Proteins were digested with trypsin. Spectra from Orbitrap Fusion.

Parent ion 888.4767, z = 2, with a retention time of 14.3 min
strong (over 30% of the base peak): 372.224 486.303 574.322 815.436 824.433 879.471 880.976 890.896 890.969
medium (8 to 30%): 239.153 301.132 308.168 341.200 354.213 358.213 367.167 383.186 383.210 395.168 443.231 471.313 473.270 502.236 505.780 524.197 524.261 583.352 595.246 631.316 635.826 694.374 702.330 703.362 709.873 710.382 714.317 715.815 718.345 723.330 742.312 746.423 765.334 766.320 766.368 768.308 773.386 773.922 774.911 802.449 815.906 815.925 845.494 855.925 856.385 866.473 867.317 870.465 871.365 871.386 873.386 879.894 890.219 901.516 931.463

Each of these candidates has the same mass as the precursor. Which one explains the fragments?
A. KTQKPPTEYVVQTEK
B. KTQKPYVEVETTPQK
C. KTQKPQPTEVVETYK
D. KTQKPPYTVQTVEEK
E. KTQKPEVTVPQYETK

KTQKPYVEVETTPQK (B). Number of matched b and y ions: 8 for A, 14 for B, 7 for C, 7 for D and 7 for E.

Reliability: very strong
Annotated peaks: y3 372.224; y4 473.270; y5 574.322; y6 703.362; y8 931.463; y12^2 709.873; y13^2 773.922; y14^2 824.433; b3 358.213; b4 486.303; b5 583.352; b6 746.423; b7 845.494; b14^2 815.436; y3-18 354.213; y14-17^2 815.925; p-18^2 879.471